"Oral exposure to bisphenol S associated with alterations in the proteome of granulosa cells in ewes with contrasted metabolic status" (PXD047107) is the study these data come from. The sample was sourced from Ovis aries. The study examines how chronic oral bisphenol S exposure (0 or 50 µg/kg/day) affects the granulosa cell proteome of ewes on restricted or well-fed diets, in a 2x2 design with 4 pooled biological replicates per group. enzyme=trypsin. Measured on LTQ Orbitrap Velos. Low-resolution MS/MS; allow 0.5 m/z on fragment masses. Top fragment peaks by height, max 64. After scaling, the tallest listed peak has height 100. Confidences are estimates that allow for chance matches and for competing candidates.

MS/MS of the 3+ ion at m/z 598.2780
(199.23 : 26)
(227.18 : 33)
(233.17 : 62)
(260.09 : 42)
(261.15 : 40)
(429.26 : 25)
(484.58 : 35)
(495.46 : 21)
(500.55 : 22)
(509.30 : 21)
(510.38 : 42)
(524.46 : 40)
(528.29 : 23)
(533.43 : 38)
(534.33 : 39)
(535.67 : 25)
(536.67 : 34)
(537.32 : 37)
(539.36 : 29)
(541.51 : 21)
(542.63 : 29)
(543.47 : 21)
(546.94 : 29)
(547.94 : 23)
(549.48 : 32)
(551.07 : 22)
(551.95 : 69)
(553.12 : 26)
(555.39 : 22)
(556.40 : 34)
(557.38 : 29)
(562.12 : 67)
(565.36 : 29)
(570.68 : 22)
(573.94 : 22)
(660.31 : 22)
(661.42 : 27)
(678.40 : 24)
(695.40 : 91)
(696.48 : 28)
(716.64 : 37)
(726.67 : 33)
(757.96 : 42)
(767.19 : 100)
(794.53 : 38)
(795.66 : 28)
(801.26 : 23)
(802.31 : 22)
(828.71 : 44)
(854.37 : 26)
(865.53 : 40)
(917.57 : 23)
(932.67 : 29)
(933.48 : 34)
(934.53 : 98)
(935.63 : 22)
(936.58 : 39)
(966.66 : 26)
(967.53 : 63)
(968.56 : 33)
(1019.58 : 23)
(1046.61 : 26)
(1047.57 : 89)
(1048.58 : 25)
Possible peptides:
* M[+15.9949]LTAEEKAAVTGFWGK plus a calcium ion in place of two protons (+37.947 Da), site not determined (90%)
Peak annotations:
(199.23 : 26) unassigned
(227.18 : 33) unassigned
(233.17 : 62) a2
(260.09 : 42) unassigned
(261.15 : 40) unassigned
(429.26 : 25) b7^2
(484.58 : 35) unassigned
(495.46 : 21) unassigned
(500.55 : 22) b9^2
(509.30 : 21) unassigned
(510.38 : 42) unassigned
(524.46 : 40) unassigned
(528.29 : 23) unassigned
(533.43 : 38) unassigned
(534.33 : 39) unassigned
(535.67 : 25) unassigned
(536.67 : 34) unassigned
(537.32 : 37) y4
(539.36 : 29) unassigned
(541.51 : 21) unassigned
(542.63 : 29) unassigned
(543.47 : 21) unassigned
(546.94 : 29) unassigned
(547.94 : 23) unassigned
(549.48 : 32) unassigned
(551.07 : 22) unassigned
(551.95 : 69) unassigned
(553.12 : 26) unassigned
(555.39 : 22) unassigned
(556.40 : 34) unassigned
(557.38 : 29) unassigned
(562.12 : 67) unassigned
(565.36 : 29) unassigned
(570.68 : 22) unassigned
(573.94 : 22) unassigned
(660.31 : 22) unassigned
(661.42 : 27) unassigned
(678.40 : 24) y6-17
(695.40 : 91) y6
(696.48 : 28) y6 isotope
(716.64 : 37) y13^2
(726.67 : 33) unassigned
(757.96 : 42) unassigned
(767.19 : 100) y14^2
(794.53 : 38) y7
(795.66 : 28) unassigned
(801.26 : 23) unassigned
(802.31 : 22) unassigned
(828.71 : 44) unassigned
(854.37 : 26) unassigned
(865.53 : 40) y8
(917.57 : 23) unassigned
(932.67 : 29) unassigned
(933.48 : 34) unassigned
(934.53 : 98) unassigned
(935.63 : 22) unassigned
(936.58 : 39) y9
(966.66 : 26) unassigned
(967.53 : 63) unassigned
(968.56 : 33) unassigned
(1019.58 : 23) unassigned
(1046.61 : 26) y10-18
(1047.57 : 89) unassigned
(1048.58 : 25) unassigned